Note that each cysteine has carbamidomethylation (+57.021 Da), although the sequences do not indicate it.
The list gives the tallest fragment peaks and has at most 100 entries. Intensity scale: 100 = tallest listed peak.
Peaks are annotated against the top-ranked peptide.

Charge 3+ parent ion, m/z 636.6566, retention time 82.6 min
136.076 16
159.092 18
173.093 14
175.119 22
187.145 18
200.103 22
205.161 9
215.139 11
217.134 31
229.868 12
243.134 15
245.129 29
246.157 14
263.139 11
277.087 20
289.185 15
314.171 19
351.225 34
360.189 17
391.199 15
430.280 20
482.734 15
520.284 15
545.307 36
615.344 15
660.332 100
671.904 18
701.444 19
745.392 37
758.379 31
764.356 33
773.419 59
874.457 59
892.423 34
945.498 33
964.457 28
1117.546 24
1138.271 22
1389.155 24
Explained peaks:
175.119	y1
246.157	y2
430.280	y4
545.307	y5
660.332	y6
773.419	y7
874.457	y8
945.498	y9
520.284	b4
764.356	b6
892.423	b7
1117.546	b10-18
173.093	int. AT
187.145	int. TL-28
200.103	int. QA
215.139	int. TL
263.139	int. YV
136.076	Y immonium
Top candidate: TRYVDEQAATLDDALAR [very strong, 99%]
PTMs: none
Elemental formula: C80H130N24O30
Calculated monoisotopic mass: 1906.9385 Da
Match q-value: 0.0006
Observed mass: 1906.948 Da

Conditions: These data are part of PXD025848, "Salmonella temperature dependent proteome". Organism of origin: Salmonella enterica subsp. enterica serovar Typhimurium str. 14028S. Sample conditions: strain: 14028s (NCTC 12023); genotype: wild type; material: whole cell lysate; treatment: growth temperature 20 °C; medium: LB medium. Peptides were produced with trypsin as the protease. The spectra were recorded on Q Exactive.